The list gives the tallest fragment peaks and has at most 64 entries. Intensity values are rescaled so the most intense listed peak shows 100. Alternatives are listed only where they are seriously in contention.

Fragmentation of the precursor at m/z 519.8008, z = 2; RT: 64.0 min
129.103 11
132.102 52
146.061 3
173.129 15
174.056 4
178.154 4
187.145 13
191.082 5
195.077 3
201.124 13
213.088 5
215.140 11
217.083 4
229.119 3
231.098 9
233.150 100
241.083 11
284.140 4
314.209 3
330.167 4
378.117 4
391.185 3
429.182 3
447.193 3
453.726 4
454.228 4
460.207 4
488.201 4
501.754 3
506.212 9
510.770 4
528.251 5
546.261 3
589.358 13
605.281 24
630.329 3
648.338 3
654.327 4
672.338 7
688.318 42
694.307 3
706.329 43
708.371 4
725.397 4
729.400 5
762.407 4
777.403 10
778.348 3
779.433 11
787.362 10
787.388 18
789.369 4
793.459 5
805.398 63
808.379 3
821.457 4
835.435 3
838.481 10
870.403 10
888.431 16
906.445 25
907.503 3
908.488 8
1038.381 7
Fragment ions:
132.102,y1
173.129,a2
201.124,b2
229.119,y2-NH3
314.209,b3
708.371,y6-NH3
725.397,y6
793.459,b7
821.457,y7-NH3
838.481,y7
907.503,b8
Top hit: SLLTHIQNL (98%)
PTMs: none | Chemical formula: C46H79N13O14 | Explained intensity: 17% | Bond coverage: 4 of 8 | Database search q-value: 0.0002 | From protein: Transportin-3 (TNPO3, Q9Y5L0) | Location: 89-97 | Protein's organism: Homo sapiens | Observed mass: 1037.587 Da | Order taken from the database: S1-L2, T4-Q7

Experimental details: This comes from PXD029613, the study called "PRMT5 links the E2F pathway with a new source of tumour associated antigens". The sample derives from Homo sapiens. Experimental condition: strain: HCT116; material: colon cancer cells. Data were acquired on peptides that had not been treated with a protease. Note that the instrument was Orbitrap Fusion Lumos.